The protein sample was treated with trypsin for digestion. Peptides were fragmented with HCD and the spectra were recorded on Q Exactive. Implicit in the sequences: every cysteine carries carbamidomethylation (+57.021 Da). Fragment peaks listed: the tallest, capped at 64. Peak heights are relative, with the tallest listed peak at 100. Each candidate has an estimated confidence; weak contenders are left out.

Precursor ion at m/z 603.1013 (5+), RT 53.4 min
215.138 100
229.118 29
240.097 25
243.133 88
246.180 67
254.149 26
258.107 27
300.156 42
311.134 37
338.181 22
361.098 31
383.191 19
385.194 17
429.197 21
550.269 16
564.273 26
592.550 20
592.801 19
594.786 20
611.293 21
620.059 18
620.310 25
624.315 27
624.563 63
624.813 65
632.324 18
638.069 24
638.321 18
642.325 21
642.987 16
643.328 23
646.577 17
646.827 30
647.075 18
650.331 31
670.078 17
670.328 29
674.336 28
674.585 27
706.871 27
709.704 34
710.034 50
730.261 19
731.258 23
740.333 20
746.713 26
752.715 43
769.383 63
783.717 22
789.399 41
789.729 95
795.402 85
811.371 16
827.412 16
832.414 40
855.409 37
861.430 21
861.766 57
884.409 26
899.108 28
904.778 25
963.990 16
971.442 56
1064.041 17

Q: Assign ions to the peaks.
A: 246.180 -> y2 +VK, 632.324 -> y5 +EQE, 769.383 -> y6 +H, 385.194 -> y6++, 884.409 -> y7 +N[Deamidated], 971.442 -> y8 +S, 550.269 -> y9++ +K, 650.331 -> y11++ +SL, 706.871 -> y12++ +L, 963.990 -> y16++, 1064.041 -> y18++ +SL, 709.704 -> y18+++, 752.715 -> y19+++ +E, 795.402 -> y20+++ +Q, 861.766 -> y22+++ +AQ, 904.778 -> y23+++ +E, 300.156 -> b3 +ADL, 429.197 -> b4 +E, 710.034 -> b19+++

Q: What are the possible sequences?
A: ADLEAQQESLKEEQLSLKSN[Deamidated]HEQEVK
ID confidence: firm
Also possible: none

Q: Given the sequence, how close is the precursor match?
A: That is an error of -1.0 ppm, since the calculated m/z is 603.1019.

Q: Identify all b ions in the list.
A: b3, b4 and b19.

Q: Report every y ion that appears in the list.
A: y2, y5, y6, y7, y8, y9, y11, y12, y16, y18, y19, y20, y22 and y23.